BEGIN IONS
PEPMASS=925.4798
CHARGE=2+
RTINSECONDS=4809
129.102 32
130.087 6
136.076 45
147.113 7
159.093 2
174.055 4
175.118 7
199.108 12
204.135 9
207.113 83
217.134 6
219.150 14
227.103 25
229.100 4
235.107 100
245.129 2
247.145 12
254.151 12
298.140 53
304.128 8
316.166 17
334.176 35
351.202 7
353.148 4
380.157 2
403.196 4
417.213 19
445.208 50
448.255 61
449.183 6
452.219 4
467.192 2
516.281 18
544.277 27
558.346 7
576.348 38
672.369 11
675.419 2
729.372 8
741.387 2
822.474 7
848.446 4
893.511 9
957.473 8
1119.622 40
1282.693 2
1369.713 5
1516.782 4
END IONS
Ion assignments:
147.113  y1 +K
204.135  y2 +G
351.202  y3 +F
448.255  y4 +P
576.348  y5 +K
675.419  y6 +V
1119.622  y10
1282.693  y11 +Y
1369.713  y12 +S
1516.782  y13 +F
235.107  b2 +SF
334.176  b3 +V
129.102  y1-18
130.087  y1-17
316.166  b3-18
207.113  a2
199.108  int. PE-28
217.134  int. PF-28
219.150  int. FV-28
227.103  int. PE
245.129  int. PF
247.145  int. FV
298.140  int. PEA
445.208  int. PEAF
544.277  int. PEAFV
672.369  int. PEAFVK
136.076  immonium Y
Putative peptide: SFVFSYPEAFVKPFGK
Reliability: high
Alternatives: none close
Modified residues: none; Explained intensity: 83%; Stretches of unproven order: S1-F2, P7-F10

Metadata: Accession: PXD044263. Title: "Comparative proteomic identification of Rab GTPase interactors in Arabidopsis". The sample originates from Arabidopsis thaliana. The study sought candidate interactors of post-Golgi Rab GTPases in Arabidopsis roots. GFP-tagged RAB-A5c, RAB-A2a and RAB-G3f were pulled down with anti-GFP beads from crosslinked microsomes, with untagged wild-type Col-0 plants as control, about three replicates per line. Interactor lists were ranked by comparing the proteomes. Recorded for this sample: strain: Col-0; material: roots; treatment: naphthyl acetic acid; dose: 5 µM; time: 3 days after treatment (17 days growth); medium: 0.3x Murashige and Skoog, 1% sucrose, liquid; extract: anti-GFP co-immunoprecipitation of crosslinked microsomes. Digestion was done with trypsin. Measurements were performed with Q Exactive as the instrument.